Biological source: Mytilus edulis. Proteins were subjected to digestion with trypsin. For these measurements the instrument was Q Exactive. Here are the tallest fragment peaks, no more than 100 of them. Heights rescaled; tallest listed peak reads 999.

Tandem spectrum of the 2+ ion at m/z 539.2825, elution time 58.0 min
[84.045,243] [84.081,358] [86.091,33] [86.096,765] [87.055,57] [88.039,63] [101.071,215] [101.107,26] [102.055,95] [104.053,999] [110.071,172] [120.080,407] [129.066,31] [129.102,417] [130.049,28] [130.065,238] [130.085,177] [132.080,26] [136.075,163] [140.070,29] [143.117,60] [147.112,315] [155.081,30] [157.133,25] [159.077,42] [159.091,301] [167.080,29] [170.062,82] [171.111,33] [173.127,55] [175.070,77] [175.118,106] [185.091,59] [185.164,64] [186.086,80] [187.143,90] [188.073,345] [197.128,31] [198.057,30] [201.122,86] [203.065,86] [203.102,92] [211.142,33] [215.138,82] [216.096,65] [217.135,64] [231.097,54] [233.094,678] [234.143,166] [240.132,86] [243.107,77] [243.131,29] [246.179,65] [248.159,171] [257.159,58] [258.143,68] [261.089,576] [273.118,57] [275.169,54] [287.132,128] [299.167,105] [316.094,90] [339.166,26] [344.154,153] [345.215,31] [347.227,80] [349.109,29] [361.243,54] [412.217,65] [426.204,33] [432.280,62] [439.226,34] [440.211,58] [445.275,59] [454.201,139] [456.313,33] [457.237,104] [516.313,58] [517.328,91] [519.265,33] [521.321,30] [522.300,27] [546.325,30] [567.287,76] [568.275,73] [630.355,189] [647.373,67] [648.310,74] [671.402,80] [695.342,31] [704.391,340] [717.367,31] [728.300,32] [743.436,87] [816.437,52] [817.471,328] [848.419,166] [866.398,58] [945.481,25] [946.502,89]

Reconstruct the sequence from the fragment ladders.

Precursor m/z = 539.2825, charge = 2+, neutral mass = 1076.550 Da.

y series (read from the C-terminus; start 19.018, water plus a proton):
y1 147.112: +128.094 = K
y2 248.159: +101.047 = T
y3 361.243: +113.084 = L/I
y4 432.280: +71.037 = A
y5 546.325: +114.045 = N
y6 647.373: +101.048 = T
y7 704.391: +57.018 = G
y8 817.471: +113.080 = L/I
The last y ion falls 260.09 short of MH+, which corresponds to a mass that would fit E + M

The steps fix [260.09]LGTNALTK, where a mass stands for residues that they leave open. L = Leu or Ile.

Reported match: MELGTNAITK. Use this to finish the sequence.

The gap of 260.09 is ME, calculated 260.083.
The whole peptide comes to 1076.554 Da, against 1076.550 measured.

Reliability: 99%
Ion assignments: 147.112 is y1 | 248.159 is y2 | 361.243 is y3 | 432.280 is y4 | 546.325 is y5 | 647.373 is y6 | 704.391 is y7 | 817.471 is y8 | 261.089 is b2 | 129.102 is y1-H2O | 130.085 is y1-NH3 | 233.094 is a2 | 273.118 is int. GTN | 287.132 is int. TNA | 299.167 is int. NAI | 344.154 is int. GTNA | 84.045 is E-H2O immonium | 84.081 is K-NH3 immonium | 86.096 is L/I immonium | 87.055 is N immonium | 101.107 is K immonium | 102.055 is E immonium | 104.053 is M immonium